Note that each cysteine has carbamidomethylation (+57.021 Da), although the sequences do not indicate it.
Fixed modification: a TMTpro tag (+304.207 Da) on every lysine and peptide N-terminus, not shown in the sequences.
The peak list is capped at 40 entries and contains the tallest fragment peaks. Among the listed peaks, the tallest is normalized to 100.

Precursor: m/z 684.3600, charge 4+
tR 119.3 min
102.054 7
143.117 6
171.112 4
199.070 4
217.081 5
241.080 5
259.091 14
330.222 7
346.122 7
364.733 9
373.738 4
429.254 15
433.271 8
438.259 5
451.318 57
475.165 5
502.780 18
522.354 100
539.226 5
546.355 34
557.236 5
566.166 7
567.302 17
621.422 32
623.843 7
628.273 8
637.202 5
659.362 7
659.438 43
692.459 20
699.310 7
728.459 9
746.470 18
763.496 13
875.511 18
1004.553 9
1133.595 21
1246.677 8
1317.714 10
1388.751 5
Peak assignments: 451.32 -> y1 +K, 522.35 -> y2 +A, 621.42 -> y3 +V, 692.46 -> y4 +A, 763.50 -> y5 +A, 433.27 -> b2 +GA, 546.36 -> b3 +I, 659.44 -> b4 +L, 746.47 -> b5 +S, 875.51 -> b6 +E, 1004.55 -> b7 +E, 1133.60 -> b8 +E, 1246.68 -> b9 +L, 1317.71 -> b10 +A, 1388.75 -> b11 +A, 373.74 -> y5-NH3++, 728.46 -> b5-H2O, 143.12 -> internal-AV-CO, 171.11 -> internal-AV, 199.07 -> internal-SE-H2O, 217.08 -> internal-SE, 241.08 -> internal-EE-H2O, 259.09 -> internal-EE, 346.12 -> internal-SEE, 475.17 -> internal-SEEE, 102.05 -> imm. E
Potential peptides:
  GAILSEEELAAM[+15.9949]S[+79.9663]PTAAAVAK | high
  GAILSEEELAAM[+15.9949]SPT[+79.9663]AAAVAK | very low
Too few site-determining ions to place the modification firmly.
PTMs: oxidation on M12 and phosphorylation on S13
Formula: C103[13C]14H199N24[15N]4O41PS
Share of listed intensity explained: 79%
Backbone bonds with an ion: 15 of 20
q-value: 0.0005
Observed mass: 2733.411 Da
Residues whose order the peaks leave open: G1-A2, M12-A16

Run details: Experimental condition: fraction: 6. The protease used was trypsin. For these spectra the fragmentation method was HCD.